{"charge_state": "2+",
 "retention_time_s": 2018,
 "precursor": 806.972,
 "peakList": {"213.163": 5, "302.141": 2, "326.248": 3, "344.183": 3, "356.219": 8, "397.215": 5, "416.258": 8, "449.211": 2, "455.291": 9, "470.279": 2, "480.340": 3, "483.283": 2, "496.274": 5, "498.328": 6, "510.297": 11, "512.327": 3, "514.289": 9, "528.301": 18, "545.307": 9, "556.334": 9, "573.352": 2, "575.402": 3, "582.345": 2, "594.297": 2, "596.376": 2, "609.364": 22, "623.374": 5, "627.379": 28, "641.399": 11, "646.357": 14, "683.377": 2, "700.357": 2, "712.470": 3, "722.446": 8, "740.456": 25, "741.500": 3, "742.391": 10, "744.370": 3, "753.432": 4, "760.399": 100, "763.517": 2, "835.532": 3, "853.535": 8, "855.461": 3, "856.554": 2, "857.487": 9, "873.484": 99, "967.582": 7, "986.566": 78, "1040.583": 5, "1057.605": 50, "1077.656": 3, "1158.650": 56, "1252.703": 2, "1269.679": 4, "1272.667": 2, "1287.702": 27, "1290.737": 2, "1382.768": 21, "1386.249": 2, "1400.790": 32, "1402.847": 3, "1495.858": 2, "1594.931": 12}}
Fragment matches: y3 (416.258), y4 (545.307), y5 (646.357), y6 (760.399), y7 (873.484), y8 (986.566), y9 (1057.605), y10 (1158.650), y11 (1287.702), y12 (1400.790), b2 (213.163), b3 (326.248), b4 (455.291), b5 (556.334), b6 (627.379), b7 (740.456), b8 (853.535), b9 (967.582), y6-H2O (742.391), y7-H2O (855.461), y9-NH3 (1040.583), y11-H2O (1269.679), y12-H2O (1382.768), y13-H2O (1495.858), b6-H2O (609.364), b7-H2O (722.446), b8-H2O (835.532), int LET (344.183), int ILE (356.219)
Peptide candidates: {"VILETALLNTEQIR": 0.99}
Modifications: none
Formula: C71H125N19O23
Cleavages seen: 10 of 13
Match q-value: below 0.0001
Residues whose order the peaks leave open: V1-I2, Q12-R14

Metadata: The sample originates from Phytophthora nicotianae. Recorded for this sample: material: zoospore flagella membrane fraction; time: zoospore stage; medium: V8 liquid medium, then 2% water agar for 7 days, zoospores released in water; extract: membrane-enriched (Mem-PER), SDS-PAGE gel band in-gel tryptic digest. Digestion: trypsin. Recorded on timsTOF Pro.